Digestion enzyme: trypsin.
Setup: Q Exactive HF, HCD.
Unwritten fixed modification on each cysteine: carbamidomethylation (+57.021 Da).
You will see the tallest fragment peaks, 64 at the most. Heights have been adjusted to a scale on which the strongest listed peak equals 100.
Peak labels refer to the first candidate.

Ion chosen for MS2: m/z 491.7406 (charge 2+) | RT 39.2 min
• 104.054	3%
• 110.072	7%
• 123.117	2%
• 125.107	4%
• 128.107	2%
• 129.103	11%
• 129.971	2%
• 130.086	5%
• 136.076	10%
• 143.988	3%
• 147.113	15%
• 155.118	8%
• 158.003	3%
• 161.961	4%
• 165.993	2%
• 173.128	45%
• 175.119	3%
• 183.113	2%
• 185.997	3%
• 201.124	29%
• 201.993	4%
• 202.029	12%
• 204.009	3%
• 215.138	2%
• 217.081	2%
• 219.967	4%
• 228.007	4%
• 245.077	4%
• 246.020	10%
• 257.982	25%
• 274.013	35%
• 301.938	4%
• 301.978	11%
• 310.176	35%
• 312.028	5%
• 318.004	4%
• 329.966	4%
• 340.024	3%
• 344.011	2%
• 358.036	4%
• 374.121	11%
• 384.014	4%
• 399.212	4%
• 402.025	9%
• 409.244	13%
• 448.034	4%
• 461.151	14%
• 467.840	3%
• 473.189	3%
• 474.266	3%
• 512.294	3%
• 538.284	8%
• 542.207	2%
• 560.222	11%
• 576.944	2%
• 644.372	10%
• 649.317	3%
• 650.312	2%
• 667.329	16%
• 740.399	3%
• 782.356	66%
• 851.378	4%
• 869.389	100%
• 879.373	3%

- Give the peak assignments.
  147.113 y1; 310.176 y2; 409.244 y3; 538.284 y4; 667.329 y5; 782.356 y6; 869.389 y7; 201.124 b2; 129.103 y1-H2O; 130.086 y1-NH3; 649.317 y5-H2O; 851.378 y7-H2O; 183.113 b2-H2O; 173.128 a2; 217.081 int(DE-CO); 245.077 int(DE); 374.121 int(DEE); 461.151 int(SDEE); 473.189 int(DEEV); 136.076 immonium Y

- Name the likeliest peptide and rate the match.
  LSDEEVYK
Confidence: almost certain
Other contenders: -

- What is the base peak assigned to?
  m/z 869.389 = y7; the last 7 residues (SDEEVYK), charge 1+.